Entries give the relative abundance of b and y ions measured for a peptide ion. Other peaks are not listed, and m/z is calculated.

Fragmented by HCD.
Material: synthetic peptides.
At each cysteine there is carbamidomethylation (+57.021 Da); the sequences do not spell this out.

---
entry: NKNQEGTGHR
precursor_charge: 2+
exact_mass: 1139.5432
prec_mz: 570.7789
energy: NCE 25
Mz: [175.119,243.145,312.178,357.188,369.199,449.710,485.247,513.757,527.268,614.289,656.311,784.370,898.413,966.439,1026.508]
ab: [17.0,29.0,3.0,8.0,3.0,12.0,5.0,35.0,29.0,11.0,17.0,33.0,100.0,8.0,3.0]
assignment: ["y1","b2","y2","b3","y3","y8++","b4","y9++","y5","b5","y6","y7","y8","b9","y9"]

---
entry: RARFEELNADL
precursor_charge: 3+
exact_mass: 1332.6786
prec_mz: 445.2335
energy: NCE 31
Mz: [132.102,247.129,330.682,395.204,451.746,508.767,544.286,545.293,601.799]
ab: [20.0,6.0,4.0,18.0,14.0,62.0,24.0,3.0,100.0]
assignment: ["y1","y2","b5++","b6++","b7++","b8++","b9++","y5","b10++"]

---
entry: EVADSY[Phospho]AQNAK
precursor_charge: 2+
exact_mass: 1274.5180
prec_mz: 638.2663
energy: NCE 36
Mz: [147.113,218.150,229.118,300.155,332.193,431.179,460.251,488.692,531.289,774.318,861.350,976.377,1047.414]
ab: [24.0,26.0,58.0,2.0,75.0,36.0,40.0,9.0,95.0,60.0,100.0,74.0,96.0]
assignment: ["y1","y2","b2","b3","y3","y7++","y4","y8++","y5","y6","y7","y8","y9"]

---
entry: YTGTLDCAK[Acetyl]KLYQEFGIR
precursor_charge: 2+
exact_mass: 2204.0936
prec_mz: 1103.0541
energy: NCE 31
Mz: [175.119,265.118,345.224,423.187,492.293,621.336,651.298,662.375,749.394,777.909,835.422,891.964,912.457,942.488,970.999,1021.522,1025.542,1153.636,1293.651,1323.742,1394.779,1456.714,1554.810,1669.837,1782.921]
ab: [29.0,18.0,22.0,16.0,39.0,26.0,8.0,5.0,38.0,44.0,28.0,16.0,100.0,7.0,43.0,22.0,98.0,96.0,19.0,52.0,39.0,6.0,31.0,31.0,6.0]
assignment: ["y1","b2","y3","b4","y4","y5","b6","y10++","y6","y12++","y13++","y14++","y7","y15++","y16++","y17++","y8","y9","b11","y10","y11","b12","y12","y13","y14"]

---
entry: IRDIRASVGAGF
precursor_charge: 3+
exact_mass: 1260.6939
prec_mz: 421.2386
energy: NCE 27
Mz: [166.086,223.108,385.219,406.741,456.275,484.785,520.304,548.815]
ab: [32.0,16.0,5.0,2.0,2.0,23.0,46.0,100.0]
assignment: ["y1","y2","b3","b7++","b8++","b9++","b10++","b11++"]

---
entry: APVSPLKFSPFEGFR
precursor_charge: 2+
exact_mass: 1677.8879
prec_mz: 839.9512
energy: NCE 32
Mz: [169.097,175.119,268.166,355.198,379.209,452.250,557.788,565.334,614.330,662.856,693.429,706.372,752.373,755.906,804.433,839.405,927.530,986.473,1114.568,1227.652,1300.694,1324.705,1411.737,1510.805]
ab: [33.0,14.0,17.0,30.0,23.0,2.0,15.0,8.0,3.0,52.0,11.0,66.0,29.0,3.0,45.0,93.0,8.0,100.0,44.0,14.0,3.0,95.0,37.0,14.0]
assignment: ["b2","y1","b3","b4","y3","b5","y9++","b6","y10++","y11++","b7","y12++","y6","y13++","y14++","y7","b9","y8","y9","y10","b12","y11","y12","y13"]

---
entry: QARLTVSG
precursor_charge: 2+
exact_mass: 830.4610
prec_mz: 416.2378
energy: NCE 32
Mz: [163.071,262.140,285.672,356.204,469.288,570.336,632.373,669.404,703.410,756.436]
ab: [100.0,2.0,8.0,9.0,6.0,74.0,6.0,45.0,9.0,2.0]
assignment: ["y2","y3","b5++","b3","b4","b5","y6","b6","y7","b7"]

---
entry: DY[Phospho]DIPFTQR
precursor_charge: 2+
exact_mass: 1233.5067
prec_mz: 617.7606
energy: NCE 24
Mz: [175.119,303.178,324.677,359.064,404.225,474.091,551.294,587.175,648.346,684.228,761.430,876.457]
ab: [2.0,2.0,2.0,7.0,3.0,62.0,3.0,12.0,100.0,1.0,4.0,6.0]
assignment: ["y1","y2","y5++","b2","y3","b3","y4","b4","y5","b5","y6","y7"]

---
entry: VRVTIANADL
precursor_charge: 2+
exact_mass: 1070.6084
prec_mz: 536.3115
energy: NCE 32
Mz: [132.102,247.129,256.177,318.166,320.711,355.245,377.732,413.251,456.293,503.246,569.377,640.414,754.457,825.494,940.521]
ab: [44.0,44.0,6.0,4.0,6.0,2.0,10.0,16.0,19.0,1.0,60.0,73.0,100.0,42.0,88.0]
assignment: ["y1","y2","b2","y3","b6++","b3","b7++","b8++","b4","y5","b5","b6","b7","b8","b9"]

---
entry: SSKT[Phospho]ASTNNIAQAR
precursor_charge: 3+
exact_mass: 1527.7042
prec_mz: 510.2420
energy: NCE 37
Mz: [175.071,175.119,246.156,303.166,374.215,445.252,558.336,672.379,786.422,857.340,971.383]
ab: [2.0,22.0,7.0,4.0,24.0,100.0,17.0,15.0,3.0,4.0,4.0]
assignment: ["b2","y1","y2","b3","y3","y4","y5","y6","y7","b8","b9"]

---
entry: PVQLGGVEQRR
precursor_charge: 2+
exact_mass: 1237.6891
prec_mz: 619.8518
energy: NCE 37
Mz: [175.119,197.128,325.187,331.220,372.709,401.220,438.271,457.762,459.279,495.293,521.791,552.314,571.325,588.321,651.382,744.411,780.425,801.433,908.484,914.517,1042.575,1064.585,1141.644]
ab: [68.0,64.0,100.0,4.0,1.0,6.0,8.0,10.0,22.0,3.0,46.0,3.0,43.0,7.0,3.0,7.0,3.0,34.0,1.0,22.0,14.0,10.0,4.0]
assignment: ["y1","b2","b3","y2","y6++","y7++","b4","y8++","y3","b5","y9++","b6","y10++","y4","b7","y6","b8","y7","b9","y8","y9","b10","y10"]